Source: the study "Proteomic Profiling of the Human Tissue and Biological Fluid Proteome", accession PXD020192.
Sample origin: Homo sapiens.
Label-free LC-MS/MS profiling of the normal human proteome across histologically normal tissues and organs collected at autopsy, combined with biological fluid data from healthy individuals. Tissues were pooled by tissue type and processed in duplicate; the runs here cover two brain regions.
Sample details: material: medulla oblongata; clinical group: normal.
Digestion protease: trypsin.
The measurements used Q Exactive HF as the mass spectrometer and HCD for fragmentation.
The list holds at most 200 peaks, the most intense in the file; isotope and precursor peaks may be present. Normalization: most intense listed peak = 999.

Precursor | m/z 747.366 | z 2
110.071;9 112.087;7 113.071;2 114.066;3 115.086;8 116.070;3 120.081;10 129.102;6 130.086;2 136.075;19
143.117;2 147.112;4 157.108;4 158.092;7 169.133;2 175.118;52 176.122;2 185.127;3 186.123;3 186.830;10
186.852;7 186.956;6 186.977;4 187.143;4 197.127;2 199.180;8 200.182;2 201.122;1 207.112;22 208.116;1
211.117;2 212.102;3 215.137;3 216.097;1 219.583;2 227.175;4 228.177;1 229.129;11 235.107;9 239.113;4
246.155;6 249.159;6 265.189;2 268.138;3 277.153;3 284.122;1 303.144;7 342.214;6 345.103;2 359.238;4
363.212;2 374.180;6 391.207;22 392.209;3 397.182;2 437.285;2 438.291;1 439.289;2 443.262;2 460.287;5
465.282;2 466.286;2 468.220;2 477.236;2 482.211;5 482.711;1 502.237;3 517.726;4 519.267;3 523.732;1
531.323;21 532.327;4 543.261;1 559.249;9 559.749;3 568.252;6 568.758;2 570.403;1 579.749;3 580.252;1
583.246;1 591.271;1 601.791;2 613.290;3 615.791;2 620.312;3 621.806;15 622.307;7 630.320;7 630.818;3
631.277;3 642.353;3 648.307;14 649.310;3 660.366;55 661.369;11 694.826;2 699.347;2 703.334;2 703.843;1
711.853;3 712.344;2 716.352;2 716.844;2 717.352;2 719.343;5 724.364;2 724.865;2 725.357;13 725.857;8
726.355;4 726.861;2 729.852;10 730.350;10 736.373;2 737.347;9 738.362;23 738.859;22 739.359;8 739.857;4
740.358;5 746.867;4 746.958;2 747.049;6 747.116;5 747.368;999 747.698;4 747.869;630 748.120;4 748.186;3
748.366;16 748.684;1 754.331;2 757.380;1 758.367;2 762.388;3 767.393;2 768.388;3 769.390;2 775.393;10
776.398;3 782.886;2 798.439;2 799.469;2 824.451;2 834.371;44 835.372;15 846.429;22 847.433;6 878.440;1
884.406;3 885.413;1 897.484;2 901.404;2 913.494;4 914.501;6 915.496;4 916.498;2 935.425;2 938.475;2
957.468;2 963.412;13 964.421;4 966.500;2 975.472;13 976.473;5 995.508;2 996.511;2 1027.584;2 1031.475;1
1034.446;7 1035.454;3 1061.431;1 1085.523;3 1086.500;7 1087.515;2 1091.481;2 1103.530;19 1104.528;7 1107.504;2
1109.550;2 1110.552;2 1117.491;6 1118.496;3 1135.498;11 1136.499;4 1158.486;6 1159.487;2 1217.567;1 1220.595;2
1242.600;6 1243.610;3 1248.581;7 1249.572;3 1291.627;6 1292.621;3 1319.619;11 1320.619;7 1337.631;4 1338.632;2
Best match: AYRQEADEATLAR
Confidence: 99%
Theoretical neutral mass: 1492.7270 Da | Matched intensity: 87% | Bonds covered: 12 of 12 | Protein: Glial fibrillary acidic protein (GFAP, P14136) | Position in protein: 171-183 | Cleavage: one end was not made by the enzyme | Residues the ladder does not order: none
Peak labels: 112.087 -> imm R-NH3, 136.075 -> imm Y, 157.108 -> y1-H2O, 158.092 -> y1-NH3, 175.118 -> y1, 176.122 -> y1 M+1, 185.127 -> internal LA, 187.143 -> internal TL-CO, 197.127 -> internal TL-H2O, 207.112 -> a2, 208.116 -> a2 M+1, 215.137 -> internal TL, 229.129 -> y2-NH3, 235.107 -> b2, 246.155 -> y2, 342.214 -> y3-NH3, 359.238 -> y3, 363.212 -> a3, 374.180 -> b3-NH3, 391.207 -> b3, 392.209 -> b3 M+1, 443.262 -> y4-NH3, 460.287 -> y4, 482.211 -> b8^2, 482.711 -> b8^2 M+1, 502.237 -> b4-NH3, 517.726 -> b9^2, 519.267 -> b4, 531.323 -> y5, 532.327 -> y5 M+1, 543.261 -> y10-H2O^2, 559.249 -> b10-H2O^2, 559.749 -> b10-H2O^2 M+1, 568.252 -> b10^2, 568.758 -> b10^2 M+1, 615.791 -> b11-H2O^2, 620.312 -> a5, 621.806 -> y11-NH3^2, 622.307 -> y11-NH3^2 M+1, 630.320 -> y11^2, 630.818 -> y11^2 M+1, 631.277 -> b5-NH3, 642.353 -> y6-H2O, 648.307 -> b5, 649.310 -> b5 M+1, 660.366 -> y6, 661.369 -> y6 M+1, 703.334 -> y12-NH3^2, 711.853 -> y12^2, 719.343 -> b6, 738.362 -> precursor-H2O^2, 738.859 -> precursor-H2O^2 M+1, 739.359 -> precursor-H2O^2 M+2, 739.857 -> precursor-H2O^2 M+3, 747.368 -> precursor^2, 747.869 -> precursor^2 M+1, 748.366 -> precursor^2 M+2, 757.380 -> y7-H2O, 758.367 -> y7-NH3, 775.393 -> y7, 776.398 -> y7 M+1, 834.371 -> b7, 835.372 -> b7 M+1, 846.429 -> y8, 847.433 -> y8 M+1, 957.468 -> y9-H2O, 963.412 -> b8, 964.421 -> b8 M+1, 975.472 -> y9, 976.473 -> y9 M+1, 1034.446 -> b9, 1035.454 -> b9 M+1, 1085.523 -> y10-H2O, 1086.500 -> y10-NH3, 1103.530 -> y10, 1104.528 -> y10 M+1, 1107.504 -> a10, 1117.491 -> b10-H2O, 1118.496 -> b10-H2O M+1, 1135.498 -> b10, 1136.499 -> b10 M+1, 1242.600 -> y11-NH3, 1243.610 -> y11-NH3 M+1, 1248.581 -> b11, 1291.627 -> a12, 1292.621 -> a12 M+1, 1319.619 -> b12, 1320.619 -> b12 M+1